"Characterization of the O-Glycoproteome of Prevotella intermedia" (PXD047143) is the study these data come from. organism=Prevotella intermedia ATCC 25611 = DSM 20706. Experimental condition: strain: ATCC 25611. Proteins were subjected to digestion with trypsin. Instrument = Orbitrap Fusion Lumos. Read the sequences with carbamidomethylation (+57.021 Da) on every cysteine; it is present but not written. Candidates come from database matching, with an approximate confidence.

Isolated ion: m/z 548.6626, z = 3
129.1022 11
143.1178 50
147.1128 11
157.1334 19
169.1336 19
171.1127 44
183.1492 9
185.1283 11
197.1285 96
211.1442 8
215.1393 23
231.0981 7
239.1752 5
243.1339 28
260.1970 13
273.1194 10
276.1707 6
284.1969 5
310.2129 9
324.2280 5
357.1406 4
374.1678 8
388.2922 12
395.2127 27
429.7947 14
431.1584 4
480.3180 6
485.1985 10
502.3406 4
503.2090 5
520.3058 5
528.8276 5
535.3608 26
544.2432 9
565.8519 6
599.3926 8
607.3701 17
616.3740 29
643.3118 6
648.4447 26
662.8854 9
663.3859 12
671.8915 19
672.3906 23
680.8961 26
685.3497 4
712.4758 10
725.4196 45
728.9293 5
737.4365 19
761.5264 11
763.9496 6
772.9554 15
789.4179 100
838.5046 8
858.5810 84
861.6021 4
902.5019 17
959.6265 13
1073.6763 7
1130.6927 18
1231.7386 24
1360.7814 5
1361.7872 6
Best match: VAIETGNTPLLFKLK
Estimated confidence: secure
Competing matches: none
Share of listed intensity explained: 64%
Bond coverage: 14 of 14
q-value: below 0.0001
Labelled peaks:
129.1022 11 y(1)-H2O
143.1178 50 a(2)
147.1128 11 y(1)
157.1334 19 internal-AI-CO
169.1336 19 ?
171.1127 44 b(2)
183.1492 9 internal-PL-CO
185.1283 11 internal-AI
197.1285 96 ?
211.1442 8 internal-PL
215.1393 23 internal-IE-CO
231.0981 7 internal-ET
239.1752 5 ?
243.1339 28 internal-IE
260.1970 13 y(2)
273.1194 10 internal-TGN
276.1707 6 internal-FK
284.1969 5 b(3)
310.2129 9 ?
324.2280 5 internal-PLL
357.1406 4 ?
374.1678 8 internal-TGNT
388.2922 12 y(3)
395.2127 27 ?
429.7947 14 y(7)^2
431.1584 4 ?
480.3180 6 y(8)^2
485.1985 10 ?
502.3406 4 internal-LLFK
503.2090 5 ?
520.3058 5 ?
528.8276 5 y(9)-NH3^2
535.3608 26 y(4)
544.2432 9 ?
565.8519 6 y(10)^2
599.3926 8 internal-PLLFK
607.3701 17 y(11)-H2O^2
616.3740 29 y(11)^2
643.3118 6 ?
648.4447 26 y(5)
662.8854 9 ?
663.3859 12 ?
671.8915 19 y(12)-H2O^2
672.3906 23 y(12)-H2O^2+i
680.8961 26 y(12)^2
685.3497 4 b(7)
712.4758 10 internal-PLLFKL
725.4196 45 ?
728.9293 5 y(13)-NH3^2
737.4365 19 y(13)^2
761.5264 11 y(6)
763.9496 6 y(14)-H2O^2
772.9554 15 y(14)^2
789.4179 100 ?
838.5046 8 ?
858.5810 84 y(7)
861.6021 4 ?
902.5019 17 ?
959.6265 13 y(8)
1073.6763 7 y(9)
1130.6927 18 y(10)
1231.7386 24 y(11)
1360.7814 5 y(12)
1361.7872 6 y(12)+i